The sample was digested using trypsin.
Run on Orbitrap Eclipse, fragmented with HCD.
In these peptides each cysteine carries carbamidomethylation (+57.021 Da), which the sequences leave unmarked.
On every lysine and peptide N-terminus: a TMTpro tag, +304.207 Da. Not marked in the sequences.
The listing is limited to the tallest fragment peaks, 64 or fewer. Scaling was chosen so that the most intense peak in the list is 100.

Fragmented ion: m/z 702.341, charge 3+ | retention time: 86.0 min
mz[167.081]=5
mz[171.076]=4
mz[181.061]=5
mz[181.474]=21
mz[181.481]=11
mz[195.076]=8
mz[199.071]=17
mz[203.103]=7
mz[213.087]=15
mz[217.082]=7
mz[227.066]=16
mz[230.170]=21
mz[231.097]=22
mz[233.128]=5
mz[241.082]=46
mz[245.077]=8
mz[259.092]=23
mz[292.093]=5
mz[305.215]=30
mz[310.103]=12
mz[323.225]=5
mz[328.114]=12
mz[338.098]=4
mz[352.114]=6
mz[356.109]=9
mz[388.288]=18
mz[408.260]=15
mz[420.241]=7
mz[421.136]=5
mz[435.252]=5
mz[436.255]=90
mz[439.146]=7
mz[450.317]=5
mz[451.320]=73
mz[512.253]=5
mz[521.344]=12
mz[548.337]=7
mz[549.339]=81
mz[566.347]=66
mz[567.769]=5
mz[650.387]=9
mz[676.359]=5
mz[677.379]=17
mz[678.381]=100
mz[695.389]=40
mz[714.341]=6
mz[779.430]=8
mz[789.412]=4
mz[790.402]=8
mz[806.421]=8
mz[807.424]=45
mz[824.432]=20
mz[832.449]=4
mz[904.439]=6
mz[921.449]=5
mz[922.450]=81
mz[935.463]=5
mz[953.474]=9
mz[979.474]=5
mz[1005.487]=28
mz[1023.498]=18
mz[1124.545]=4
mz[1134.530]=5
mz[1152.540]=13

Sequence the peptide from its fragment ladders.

In neutral form, the 3+ precursor at m/z 702.341 has a mass of 2104.001 Da.

The y series goes from the C-terminus, and its starting value is water plus a proton (19.018):
y1 451.320: +432.302 = K(+304.21)
y2 566.347: +115.027 = D
y3 695.389: +129.042 = E
y4 824.432: +129.043 = E
y5 953.474: +129.042 = E
Mass difference, last y ion to MH+: 1151.53 = a gap, left open

b ions in order from the N-terminus, measured from a proton (1.007):
b1 436.255: +435.248 = M with the terminal +304.21
b2 549.339: +113.084 = L/I
b3 678.381: +129.042 = E
b4 807.424: +129.043 = E
b5 922.450: +115.026 = D
b6 1023.498: +101.048 = T
b7 1152.540: +129.042 = E

The spectrum matches MIEEDTEEEEDK, whose calculated mass is 2104.001 Da. The ladders do not distinguish L from I.

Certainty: 0.99
Fragment matches: 678.381 [b3+], 436.255 [b1+], 922.450 [b5+], 549.339 [b2+], 451.320 [y1+], 566.347 [y2+], 241.082 [int(EE-H2O)], 807.424 [b4+], 695.389 [y3+], 305.215 [cleaved tag], 1005.487 [b6-H2O+], 259.092 [int(EE)], 231.097 [int(TE)], 824.432 [y4+], 1023.498 [b6+], 199.071 [int(DT-H2O)], 677.379 [y3-H2O+], 227.066 [int(ED-H2O)], 408.260 [a1+], 213.087 [int(TE-H2O)], 1152.540 [b7+], 521.344 [a2+], 953.474 [y5+], 650.387 [a3+], 806.421 [y4-H2O+], 779.430 [a4+], 245.077 [int(ED)], 548.337 [y2-H2O+], 217.082 [int(DT)], 203.103 [int(TE-CO)], 904.439 [b5-H2O+], 1134.530 [b7-H2O+], 935.463 [y5-H2O+], 1124.545 [a7+], 789.412 [b4-H2O+]